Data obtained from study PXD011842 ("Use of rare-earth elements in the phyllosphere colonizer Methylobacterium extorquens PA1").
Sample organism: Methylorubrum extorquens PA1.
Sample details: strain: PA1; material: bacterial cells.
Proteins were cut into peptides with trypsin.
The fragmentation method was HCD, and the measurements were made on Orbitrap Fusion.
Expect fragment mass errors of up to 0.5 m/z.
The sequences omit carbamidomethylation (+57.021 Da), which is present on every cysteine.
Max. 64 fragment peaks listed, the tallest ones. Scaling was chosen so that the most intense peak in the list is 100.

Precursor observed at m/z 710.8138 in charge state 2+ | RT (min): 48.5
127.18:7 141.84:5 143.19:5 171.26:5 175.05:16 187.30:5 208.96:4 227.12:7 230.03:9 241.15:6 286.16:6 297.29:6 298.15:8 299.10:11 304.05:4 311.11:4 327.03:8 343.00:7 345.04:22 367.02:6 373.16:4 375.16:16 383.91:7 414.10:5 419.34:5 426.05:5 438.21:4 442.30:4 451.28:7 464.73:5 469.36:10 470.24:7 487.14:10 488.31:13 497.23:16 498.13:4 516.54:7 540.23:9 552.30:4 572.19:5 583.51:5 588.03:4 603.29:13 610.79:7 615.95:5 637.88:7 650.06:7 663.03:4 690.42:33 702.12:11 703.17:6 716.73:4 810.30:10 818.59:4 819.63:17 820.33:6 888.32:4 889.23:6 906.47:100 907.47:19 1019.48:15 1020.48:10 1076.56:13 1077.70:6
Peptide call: N[Deamidated]GGDGLSESDLAER
Confidence: almost certain
Mods: deamidation on N1
Calculated monoisotopic mass: 1419.6114 Da
Matched intensity: 56%
Marked peaks:
175.05  y1
230.03  b3
286.16  y2-H2O
304.05  y2
327.03  b4-H2O
345.04  b4
375.16  y3
487.14  a6
488.31  y4
497.23  b6-H2O
603.29  y5
690.42  y6
702.12  precursor-H2O(2+)
888.32  y8-H2O
906.47  y8
907.47  y8 iso1
1019.48  y9
1020.48  y9 iso1
1076.56  y10
1077.70  y10 iso1